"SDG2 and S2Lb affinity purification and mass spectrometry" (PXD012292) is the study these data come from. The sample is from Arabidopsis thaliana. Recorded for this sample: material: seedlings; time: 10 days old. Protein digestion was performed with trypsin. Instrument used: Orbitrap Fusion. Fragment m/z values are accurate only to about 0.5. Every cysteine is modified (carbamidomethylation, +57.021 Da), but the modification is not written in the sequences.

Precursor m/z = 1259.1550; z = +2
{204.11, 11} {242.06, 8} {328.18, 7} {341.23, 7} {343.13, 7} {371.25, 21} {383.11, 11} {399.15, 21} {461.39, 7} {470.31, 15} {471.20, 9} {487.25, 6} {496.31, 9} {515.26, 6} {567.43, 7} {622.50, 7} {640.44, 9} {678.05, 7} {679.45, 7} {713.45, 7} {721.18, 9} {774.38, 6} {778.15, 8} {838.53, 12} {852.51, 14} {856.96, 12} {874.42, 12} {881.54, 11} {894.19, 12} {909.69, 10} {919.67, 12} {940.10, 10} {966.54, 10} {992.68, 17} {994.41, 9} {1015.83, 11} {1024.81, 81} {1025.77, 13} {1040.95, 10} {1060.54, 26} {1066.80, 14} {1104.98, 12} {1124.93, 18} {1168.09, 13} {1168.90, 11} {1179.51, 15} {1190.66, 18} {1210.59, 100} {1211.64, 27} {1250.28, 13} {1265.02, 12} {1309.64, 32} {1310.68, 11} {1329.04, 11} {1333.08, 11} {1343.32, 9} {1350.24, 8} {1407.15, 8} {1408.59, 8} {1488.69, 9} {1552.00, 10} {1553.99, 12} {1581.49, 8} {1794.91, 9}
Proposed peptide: EVVAAPGVELGSVVPFTTM(+15.99)QGAVSR
How sure: 0.90
Molecular formula: C110H181N29O36S
Precursor error: +0.4 ppm
Cleavages seen: 10 of 24
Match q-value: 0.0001
Measured neutral mass: 2516.295 Da
Residues the ladder does not order: E1-V3, G7-V8, L10-S12, P15-F16, T17-R25
Annotation: b3+ = 328.18 | y3-H2O+ = 343.13 | a4+ = 371.25 | b4+ = 399.15 | b5+ = 470.31 | b6+ = 567.43 | b9+ = 852.51 | y9+ = 966.54 | y20++ = 1024.81 | y21++ = 1060.54 | b13-H2O+ = 1190.66 | y11+ = 1210.59 | y11+ isotope = 1211.64 | prec-H2O++ = 1250.28 | y12+ = 1309.64 | y12+ isotope = 1310.68 | y13+ = 1408.59 | y17+ = 1794.91